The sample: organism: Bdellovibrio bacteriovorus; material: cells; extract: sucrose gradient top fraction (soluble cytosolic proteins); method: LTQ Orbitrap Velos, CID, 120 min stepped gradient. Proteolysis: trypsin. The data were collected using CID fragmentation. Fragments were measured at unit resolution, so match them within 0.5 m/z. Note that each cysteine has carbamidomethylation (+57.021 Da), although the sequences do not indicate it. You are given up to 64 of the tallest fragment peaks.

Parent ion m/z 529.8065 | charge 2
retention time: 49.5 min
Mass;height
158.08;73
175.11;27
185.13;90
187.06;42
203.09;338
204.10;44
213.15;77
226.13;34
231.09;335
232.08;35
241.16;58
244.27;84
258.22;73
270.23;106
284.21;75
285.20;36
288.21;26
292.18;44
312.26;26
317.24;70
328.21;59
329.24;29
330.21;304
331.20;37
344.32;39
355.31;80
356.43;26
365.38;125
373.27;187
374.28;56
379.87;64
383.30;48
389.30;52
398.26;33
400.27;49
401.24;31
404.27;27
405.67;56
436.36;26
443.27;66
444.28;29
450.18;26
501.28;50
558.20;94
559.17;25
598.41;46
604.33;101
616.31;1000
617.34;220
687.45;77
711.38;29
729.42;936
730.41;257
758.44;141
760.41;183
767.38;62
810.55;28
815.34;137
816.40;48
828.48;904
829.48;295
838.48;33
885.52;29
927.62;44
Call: MVVIDTRPK (very high)
Mods: none
Calculated mass: 1057.5954 Da
Error: +2.9 ppm
Intensity explained: 71%
Source protein: Peptide deformylase (def, A0A150WFG7)
Residues the ladder does not order: P8-K9
Matched peaks: 616.31 is y5; 729.42 is y6; 828.48 is y7; 203.09 is a2; 231.09 is b2; 330.21 is b3; 829.48 is y7 isotope; 730.41 is y6 isotope; 617.34 is y5 isotope; 815.34 is b7; 365.38 is y6^2+; 558.20 is b5; 244.27 is y2; 213.15 is b2-H2O; 443.27 is b4; 501.28 is y4; 400.27 is y3; 383.30 is y3-NH3; 816.40 is b7 isotope; 598.41 is y5-H2O; 927.62 is y8; 226.13 is y2-H2O; 711.38 is y6-H2O; 810.55 is y7-H2O; 559.17 is b5 isotope